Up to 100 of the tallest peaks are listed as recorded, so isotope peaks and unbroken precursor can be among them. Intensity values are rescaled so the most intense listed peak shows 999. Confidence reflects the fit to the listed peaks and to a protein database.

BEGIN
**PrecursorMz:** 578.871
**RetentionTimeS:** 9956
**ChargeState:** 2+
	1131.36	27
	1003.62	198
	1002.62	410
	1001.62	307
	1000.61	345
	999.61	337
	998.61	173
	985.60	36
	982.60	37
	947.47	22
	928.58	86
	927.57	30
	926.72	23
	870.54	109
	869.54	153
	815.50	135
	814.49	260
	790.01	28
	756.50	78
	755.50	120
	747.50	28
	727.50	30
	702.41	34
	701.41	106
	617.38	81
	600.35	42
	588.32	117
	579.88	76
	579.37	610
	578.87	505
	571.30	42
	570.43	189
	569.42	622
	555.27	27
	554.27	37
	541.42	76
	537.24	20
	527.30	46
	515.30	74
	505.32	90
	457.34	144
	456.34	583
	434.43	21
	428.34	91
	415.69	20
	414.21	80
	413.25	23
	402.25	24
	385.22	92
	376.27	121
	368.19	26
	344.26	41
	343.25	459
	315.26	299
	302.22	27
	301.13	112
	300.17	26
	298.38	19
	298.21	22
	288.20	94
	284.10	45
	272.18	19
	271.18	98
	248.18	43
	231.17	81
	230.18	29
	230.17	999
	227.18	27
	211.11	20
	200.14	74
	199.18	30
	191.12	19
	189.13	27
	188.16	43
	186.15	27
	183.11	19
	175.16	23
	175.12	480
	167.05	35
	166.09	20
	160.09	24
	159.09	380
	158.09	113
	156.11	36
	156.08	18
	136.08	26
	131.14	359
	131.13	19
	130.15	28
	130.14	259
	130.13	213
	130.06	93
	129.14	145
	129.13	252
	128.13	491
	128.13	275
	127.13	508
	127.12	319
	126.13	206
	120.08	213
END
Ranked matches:
1. [TMT6plex]-IIIWNLR (prob. 0.99)
Modifications: a TMT 6/10/11-plex tag on the N-terminus
Calculated monoisotopic mass: 1155.7331 Da
Intensity explained: 74%
Protein match: MORC family CW-type zinc finger protein 3 (MORC3, Q14149)
Position in protein: 196-202
Species: Homo sapiens
Neutral mass: 1155.727 Da
Order taken from the database: none
Peak assignments:
y1	175.12
y2	288.20
y3	402.25
y4	588.32
y5	701.41
y6	814.49
b1	343.25
b2	456.34
b3	569.42
b4	755.50
b5	869.54
y1-NH3	158.09
y2-NH3	271.18
y3-NH3	385.22
y4-NH3	571.30
a1	315.26
a2	428.34
a3	541.42
a4	727.50
prec^2+	578.87
int. II-CO	199.18
int. II	227.18
int. IW-CO	272.18
int. IW	300.17
int. WN	301.13
int. IIW	413.25
int. IWN	414.21
int. IIWN	527.30
imm W	159.09
intact tag	230.17
reporter ion	126.13
reporter ion	127.12
reporter ion	127.13
reporter ion	128.13
reporter ion	128.13
reporter ion	129.13
reporter ion	129.14
reporter ion	130.13
reporter ion	130.14
reporter ion	130.15
reporter ion	131.13
reporter ion	131.14
imm W M+1	160.09
intact tag M+1	231.17
b1 M+1	344.26
b2 M+1	457.34
b3 M+1	570.43
prec^2+ M+1	579.37
prec^2+ M+2	579.88
y5 M+1	702.41
b4 M+1	756.50
b5 M+1	870.54

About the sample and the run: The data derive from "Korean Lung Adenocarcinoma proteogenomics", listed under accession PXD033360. The sample was sourced from Homo sapiens. Peptides were generated by digestion with trypsin. Acquisition details: instrument Q Exactive, fragmentation HCD.